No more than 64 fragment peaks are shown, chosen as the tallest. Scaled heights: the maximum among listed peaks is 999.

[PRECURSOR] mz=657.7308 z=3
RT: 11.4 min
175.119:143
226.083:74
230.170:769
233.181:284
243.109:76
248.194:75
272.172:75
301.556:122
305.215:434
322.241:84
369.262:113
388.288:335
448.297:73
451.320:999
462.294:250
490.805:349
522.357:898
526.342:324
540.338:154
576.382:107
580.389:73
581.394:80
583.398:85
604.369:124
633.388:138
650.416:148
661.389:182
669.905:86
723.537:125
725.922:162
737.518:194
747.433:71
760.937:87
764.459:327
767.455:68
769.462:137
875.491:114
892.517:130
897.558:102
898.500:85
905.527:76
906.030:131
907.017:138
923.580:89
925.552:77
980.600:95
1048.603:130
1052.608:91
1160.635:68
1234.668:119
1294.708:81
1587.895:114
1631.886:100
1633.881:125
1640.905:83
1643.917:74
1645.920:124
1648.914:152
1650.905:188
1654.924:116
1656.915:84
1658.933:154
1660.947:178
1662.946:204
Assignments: 451.32 -> y1 +K[TMTpro], 522.36 -> y2 +A, 650.42 -> y3 +Q, 764.46 -> y4 +N, 892.52 -> y5 +Q, 1048.60 -> y7 +GV, 1234.67 -> y9 +GE, 737.52 -> b1 +[TMTpro]-K[TMTpro], 369.26 -> b1 2+, 923.58 -> b3 +GE, 462.29 -> b3 2+, 980.60 -> b4 +G, 490.81 -> b4 2+, 540.34 -> b5 2+ +V, 604.37 -> b6 2+ +Q, 661.39 -> b7 2+ +N, 760.94 -> b9 2+ +QA, 633.39 -> y3-NH3, 747.43 -> y4-NH3, 875.49 -> y5-NH3, 243.11 -> internal QN, 305.22 -> tag ion
Potential peptides:
* [TMTpro]-K[TMTpro]GEGVQNQAK[TMTpro] - 99%
Modifications: a TMTpro tag on the N-terminus, a TMTpro tag on K1 and a TMTpro tag on K10; Calculated monoisotopic mass: 1970.1731 Da; Backbone bonds with an ion: 8 of 9; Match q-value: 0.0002; Source protein: Ribosome-binding protein 1 (Rrbp1, F1M853)

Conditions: organism=Rattus norvegicus. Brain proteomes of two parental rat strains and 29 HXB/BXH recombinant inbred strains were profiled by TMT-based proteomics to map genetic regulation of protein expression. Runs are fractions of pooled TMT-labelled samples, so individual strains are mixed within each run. Conditions of this sample: material: whole brain. The proteins had been digested by trypsin. Setup: Orbitrap Fusion, HCD.